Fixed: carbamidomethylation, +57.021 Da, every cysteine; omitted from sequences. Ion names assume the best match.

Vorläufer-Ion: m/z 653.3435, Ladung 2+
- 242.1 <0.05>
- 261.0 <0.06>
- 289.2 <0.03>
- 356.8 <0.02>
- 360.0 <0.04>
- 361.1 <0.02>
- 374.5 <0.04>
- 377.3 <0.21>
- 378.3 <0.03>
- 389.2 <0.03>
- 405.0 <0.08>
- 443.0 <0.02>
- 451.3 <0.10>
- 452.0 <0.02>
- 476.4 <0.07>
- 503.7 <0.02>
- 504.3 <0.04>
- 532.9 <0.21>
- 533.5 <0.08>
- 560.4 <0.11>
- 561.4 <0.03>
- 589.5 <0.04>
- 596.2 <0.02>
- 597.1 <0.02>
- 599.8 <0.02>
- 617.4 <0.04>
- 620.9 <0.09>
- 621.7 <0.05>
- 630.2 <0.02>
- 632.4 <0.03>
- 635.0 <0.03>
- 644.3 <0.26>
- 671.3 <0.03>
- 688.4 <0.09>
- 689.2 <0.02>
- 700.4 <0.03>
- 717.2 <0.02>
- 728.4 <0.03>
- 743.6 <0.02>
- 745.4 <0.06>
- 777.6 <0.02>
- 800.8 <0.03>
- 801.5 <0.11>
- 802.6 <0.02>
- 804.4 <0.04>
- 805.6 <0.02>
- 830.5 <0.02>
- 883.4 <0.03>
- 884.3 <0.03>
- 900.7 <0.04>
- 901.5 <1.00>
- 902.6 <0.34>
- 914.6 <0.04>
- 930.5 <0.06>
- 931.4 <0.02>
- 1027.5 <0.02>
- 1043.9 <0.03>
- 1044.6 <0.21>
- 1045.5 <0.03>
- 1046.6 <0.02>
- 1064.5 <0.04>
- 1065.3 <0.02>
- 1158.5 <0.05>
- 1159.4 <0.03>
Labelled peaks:
y4+: 389.2
y5+: 476.4
y8+: 804.4
y9+: 901.5
y9++: 451.3
y10+: 1064.5
y10++: 532.9
b3+: 242.1
b8+: 830.5
y9-H2O+: 883.4
a4+: 377.3
prec-H2O++: 644.3
y9+ M+1: 902.6
y10+ M+1: 1065.3
First choice: LGAYPSQLSGGQK
Confidence: 99%
Modifications: none | Chemical formula: C57H92N16O19 | Theoretical neutral mass: 1304.6725 Da | Error: -0.0 ppm | Explained intensity: 54% | Protein match: Methionine import ATP-binding protein MetN (metN_1, A0A136WHD5) | Position in protein: 155-167 | Protein's organism: Anaerotignum neopropionicum

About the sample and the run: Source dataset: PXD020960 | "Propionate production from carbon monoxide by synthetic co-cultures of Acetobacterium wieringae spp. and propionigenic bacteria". The study covers Acetobacterium wieringae and Anaerotignum neopropionicum DSM 3847. The study asks how a synthetic co-culture of the carboxydotrophic acetogen Acetobacterium wieringae strain JM and the propionigenic Anaerotignum neopropionicum converts carbon monoxide into propionate. Co-cultures grown on CO with acetate were sampled for proteomics at the acetogenic phase (day 4) and at later propionigenic phases (days 11 and 15); gel lanes were cut into slices and measured separately. Conditions of this sample: strain: Acetobacterium wieringae strain JM + Anaerotignum neopropionicum DSM 3847; material: cell pellet; treatment: carbon monoxide with 20 mM acetate; medium: basal medium with 1 mM formate, 0.1 g/L yeast extract, 20 mM acetate, CO/N2/CO2 (50:30:20) headspace; time: day 15; extract: SDS lysate, in-gel trypsin digest; fraction: gel slice 1. Digest: trypsin. The peptide ions were fragmented by CID; the mass spectrometer was LTQ Orbitrap. Expect fragment mass errors of up to 0.5 m/z.